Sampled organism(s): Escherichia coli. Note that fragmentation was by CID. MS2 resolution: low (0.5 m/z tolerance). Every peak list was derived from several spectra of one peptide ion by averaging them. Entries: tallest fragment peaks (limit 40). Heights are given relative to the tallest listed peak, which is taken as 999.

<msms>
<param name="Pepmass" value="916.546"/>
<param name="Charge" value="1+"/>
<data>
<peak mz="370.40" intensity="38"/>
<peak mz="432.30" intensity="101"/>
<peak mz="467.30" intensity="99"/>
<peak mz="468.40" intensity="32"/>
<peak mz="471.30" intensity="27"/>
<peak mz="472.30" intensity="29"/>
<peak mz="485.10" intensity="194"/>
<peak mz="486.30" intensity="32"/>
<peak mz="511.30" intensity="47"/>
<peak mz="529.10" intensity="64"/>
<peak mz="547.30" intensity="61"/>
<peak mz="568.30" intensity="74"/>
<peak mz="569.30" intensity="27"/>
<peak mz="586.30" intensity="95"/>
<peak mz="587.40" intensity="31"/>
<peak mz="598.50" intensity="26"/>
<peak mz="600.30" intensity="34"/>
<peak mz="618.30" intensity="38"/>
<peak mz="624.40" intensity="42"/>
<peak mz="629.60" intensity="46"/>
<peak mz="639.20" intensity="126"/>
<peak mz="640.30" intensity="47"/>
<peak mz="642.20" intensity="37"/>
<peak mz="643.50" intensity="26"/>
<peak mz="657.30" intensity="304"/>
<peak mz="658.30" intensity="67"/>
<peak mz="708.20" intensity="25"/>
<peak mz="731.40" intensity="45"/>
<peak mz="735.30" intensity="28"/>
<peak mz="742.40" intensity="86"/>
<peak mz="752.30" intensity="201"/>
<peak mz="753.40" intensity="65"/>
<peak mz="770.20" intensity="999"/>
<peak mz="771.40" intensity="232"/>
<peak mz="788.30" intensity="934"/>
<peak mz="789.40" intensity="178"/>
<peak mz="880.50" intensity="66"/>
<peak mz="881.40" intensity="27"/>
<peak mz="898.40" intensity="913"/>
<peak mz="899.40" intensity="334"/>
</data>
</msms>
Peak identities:
432.30  y4
467.30  b5-H2O
468.40  b5-H2O M+1
485.10  b5
486.30  b5 M+1
547.30  y5
568.30  b6-H2O
569.30  b6-H2O M+1
586.30  b6
587.40  b6 M+1
639.20  b7-H2O
640.30  b7-H2O M+1
657.30  b7
658.30  b7 M+1
731.40  y7
742.40  a8
752.30  b8-H2O
753.40  b8-H2O M+1
788.30  y8
789.40  y8 M+1
898.40  p-H2O
Proposed peptides: {"KGLADTALK": "99%"}
PTMs: none
Elemental formula: C40H73N11O13